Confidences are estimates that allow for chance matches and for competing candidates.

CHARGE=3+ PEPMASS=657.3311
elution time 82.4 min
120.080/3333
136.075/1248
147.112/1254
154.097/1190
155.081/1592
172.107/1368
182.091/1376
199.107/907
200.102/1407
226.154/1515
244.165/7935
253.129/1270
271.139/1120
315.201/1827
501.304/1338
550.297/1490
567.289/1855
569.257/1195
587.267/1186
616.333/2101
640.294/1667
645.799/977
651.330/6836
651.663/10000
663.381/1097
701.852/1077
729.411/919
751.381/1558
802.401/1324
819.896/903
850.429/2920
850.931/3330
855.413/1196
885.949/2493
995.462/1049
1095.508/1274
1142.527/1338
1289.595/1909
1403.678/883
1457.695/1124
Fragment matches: {"147.112": "y1", "244.165": "y2", "315.201": "y3", "501.304": "y5", "616.333": "y6", "729.411": "y7", "995.462": "y9", "1142.527": "y10", "1289.595": "y11", "701.852": "y12++", "751.381": "y13++", "850.429": "y15++", "567.289": "y15+++", "885.949": "y16++", "200.102": "b2", "271.139": "b3", "226.154": "y2-H2O", "182.091": "b2-H2O", "253.129": "b3-H2O", "550.297": "b6-H2O", "663.381": "b7-H2O", "1095.508": "b10-NH3", "172.107": "a2", "651.330": "p-H2O+++", "651.663": "p-NH3+++", "199.107": "int(PT)", "120.080": "imm. F", "850.931": "y15++ isotope"}
Top candidate: QAAPTVIFFDEIDSVAPK with a sodium ion in place of a proton (+21.982 Da) (unlocalised)
Match probability: 90%
Measured neutral mass: 1968.971 Da

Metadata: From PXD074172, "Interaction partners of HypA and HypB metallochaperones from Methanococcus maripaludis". Sample: Methanococcus maripaludis. Peptides were generated by digestion with trypsin. Spectrometer: Orbitrap Fusion Lumos.